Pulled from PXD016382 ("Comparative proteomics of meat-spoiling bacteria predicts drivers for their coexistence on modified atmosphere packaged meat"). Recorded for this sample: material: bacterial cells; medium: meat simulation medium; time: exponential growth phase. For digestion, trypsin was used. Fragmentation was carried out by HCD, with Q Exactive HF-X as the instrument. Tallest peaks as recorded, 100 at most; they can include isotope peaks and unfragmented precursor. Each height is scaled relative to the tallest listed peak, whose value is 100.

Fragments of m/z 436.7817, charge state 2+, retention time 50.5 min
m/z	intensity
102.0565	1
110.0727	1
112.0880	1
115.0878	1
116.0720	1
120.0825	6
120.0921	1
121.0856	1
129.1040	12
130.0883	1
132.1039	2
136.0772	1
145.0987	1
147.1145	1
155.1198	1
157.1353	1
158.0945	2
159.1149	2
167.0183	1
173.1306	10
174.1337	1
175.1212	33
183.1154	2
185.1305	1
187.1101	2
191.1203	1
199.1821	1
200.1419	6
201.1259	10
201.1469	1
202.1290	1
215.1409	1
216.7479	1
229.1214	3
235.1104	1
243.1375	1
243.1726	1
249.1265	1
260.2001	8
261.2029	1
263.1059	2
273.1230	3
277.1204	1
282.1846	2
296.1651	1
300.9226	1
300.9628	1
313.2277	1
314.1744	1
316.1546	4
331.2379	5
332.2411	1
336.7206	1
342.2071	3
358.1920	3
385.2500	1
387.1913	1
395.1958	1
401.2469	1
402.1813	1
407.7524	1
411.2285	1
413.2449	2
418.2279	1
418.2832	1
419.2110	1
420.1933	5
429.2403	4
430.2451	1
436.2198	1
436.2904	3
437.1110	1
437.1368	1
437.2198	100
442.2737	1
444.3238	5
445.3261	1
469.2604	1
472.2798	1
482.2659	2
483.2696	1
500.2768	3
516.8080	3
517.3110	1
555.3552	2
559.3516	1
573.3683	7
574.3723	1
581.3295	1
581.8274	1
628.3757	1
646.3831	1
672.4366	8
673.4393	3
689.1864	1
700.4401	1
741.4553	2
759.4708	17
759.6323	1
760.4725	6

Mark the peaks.
132.1039 (y1 +I), 260.2001 (y2 +K), 331.2379 (y3 +A), 444.3238 (y4 +L), 573.3683 (y5 +E), 672.4366 (y6 +V), 336.7206 (y6 2+), 759.4708 (y7 +S), 201.1259 (b2 +IS), 429.2403 (b4 +VE), 741.4553 (b7 +LAK), 243.1726 (y2-NH3), 313.2277 (y3-H2O), 555.3552 (y5-H2O), 183.1154 (b2-H2O), 282.1846 (b3-H2O), 411.2285 (b4-H2O), 173.1306 (a2), 401.2469 (a4), 296.1651 (int. ELA-H2O), 314.1744 (int. ELA), 316.1546 (int. SVE), 342.2071 (int. VEL), 413.2449 (int. VELA), 442.2737 (int. ELAK), 102.0565 (immonium E), 174.1337 (a2 M+1), 202.1290 (b2 M+1), 261.2029 (y2 M+1), 332.2411 (y3 M+1), 430.2451 (b4 M+1), 445.3261 (y4 M+1), 574.3723 (y5 M+1), 673.4393 (y6 M+1), 760.4725 (y7 M+1)

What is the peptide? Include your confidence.
ISVELAKI [0.99]

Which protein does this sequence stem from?
Ribosome assembly RNA-binding protein YhbY (yhbY, A0AB35FXC1, Leuconostoc gelidum), residues 97 to 104 (not unique: other genes encoding it, 1).

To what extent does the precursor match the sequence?
Since the calculated m/z is 436.7762, the error works out to +12.6 ppm.

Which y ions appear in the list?
y1, y2, y3, y4, y5, y6 and y7.

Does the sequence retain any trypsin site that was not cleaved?
The count is 1, after K7.